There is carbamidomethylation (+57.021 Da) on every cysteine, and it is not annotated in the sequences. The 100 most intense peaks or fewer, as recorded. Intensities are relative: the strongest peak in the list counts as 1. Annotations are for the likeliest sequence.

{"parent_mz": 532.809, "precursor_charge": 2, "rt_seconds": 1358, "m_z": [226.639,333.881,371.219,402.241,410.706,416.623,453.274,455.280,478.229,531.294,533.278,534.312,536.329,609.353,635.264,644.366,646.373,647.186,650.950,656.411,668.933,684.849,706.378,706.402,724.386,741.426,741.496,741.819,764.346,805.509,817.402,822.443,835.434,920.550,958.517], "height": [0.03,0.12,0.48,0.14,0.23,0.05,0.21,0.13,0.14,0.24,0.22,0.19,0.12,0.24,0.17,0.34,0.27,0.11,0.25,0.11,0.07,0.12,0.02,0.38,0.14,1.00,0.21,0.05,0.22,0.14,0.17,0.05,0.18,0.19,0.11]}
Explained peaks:
402.241  y3 +LNR
644.366  y5 +LE
741.426  y6 +P
371.219  y6^2+
724.386  y6-NH3
453.274  int. PLEL
Sequences that fit:
* (pyro)-QLVPLELNR	0.90
Elemental formula: C48H81N13O14
Calculated mass: 1063.6026 Da
Bonds covered: 3 of 8
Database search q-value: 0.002
Taxon: Saccharomyces cerevisiae
Order not shown by the fragments: Q1-V3, L5-E6, L7-R9

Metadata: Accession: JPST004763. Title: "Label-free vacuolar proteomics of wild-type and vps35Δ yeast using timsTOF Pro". The sample was prepared from Saccharomyces cerevisiae. Proteolysis was carried out with trypsin. Instrument used: timsTOF Pro.